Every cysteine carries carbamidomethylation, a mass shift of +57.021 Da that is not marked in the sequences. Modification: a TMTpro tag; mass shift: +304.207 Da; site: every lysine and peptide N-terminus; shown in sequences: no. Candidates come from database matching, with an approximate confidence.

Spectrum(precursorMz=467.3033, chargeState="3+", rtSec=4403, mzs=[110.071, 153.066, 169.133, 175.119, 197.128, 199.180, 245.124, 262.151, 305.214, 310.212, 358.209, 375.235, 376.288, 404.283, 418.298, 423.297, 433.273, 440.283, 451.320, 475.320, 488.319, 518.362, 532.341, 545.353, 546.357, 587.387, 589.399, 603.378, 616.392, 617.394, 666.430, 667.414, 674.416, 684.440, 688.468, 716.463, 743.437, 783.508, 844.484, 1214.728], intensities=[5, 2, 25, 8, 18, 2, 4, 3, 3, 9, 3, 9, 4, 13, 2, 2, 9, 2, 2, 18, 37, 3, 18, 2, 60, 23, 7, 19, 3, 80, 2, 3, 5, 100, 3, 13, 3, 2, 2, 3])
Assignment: VAAAVPVIISR
Certainty: very high, 99%
Other contenders: none found
PTMs: only the fixed ones
Chemical formula: C58[13C]7H115N15[15N]2O16
Monoisotopic mass: 1398.8883 Da
Mass error: -0.2 ppm
Share of listed intensity explained: 85%
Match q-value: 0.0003
Measured neutral mass: 1398.888 Da
Order taken from the database: none
What each peak is:
| m/z | ion |
|---|---|
| 684.440 | y6 |
| 617.394 | b4 |
| 546.357 | b3 |
| 488.319 | y4 |
| 169.133 | internal VP-CO |
| 587.387 | y5 |
| 475.320 | b2 |
| 197.128 | internal VP |
| 716.463 | b5 |
| 404.283 | b1 |
| 310.212 | internal PVI |
| 375.235 | y3 |
| 175.119 | y1 |
| 589.399 | a4 |
| 245.124 | y2-NH3 |
| 376.288 | a1 |
| 262.151 | y2 |
| 305.214 | cleaved tag |
| 667.414 | y6-NH3 |
| 358.209 | y3-NH3 |
| 518.362 | a3 |
| 688.468 | a5 |
| 666.430 | y6-H2O |
| 783.508 | y7 |
| 423.297 | internal PVII |

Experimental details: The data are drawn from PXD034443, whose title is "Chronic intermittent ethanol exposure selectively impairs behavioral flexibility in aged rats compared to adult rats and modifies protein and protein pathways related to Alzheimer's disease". Taxonomy: Rattus norvegicus. Protease used: trypsin. MS used: Q Exactive HF.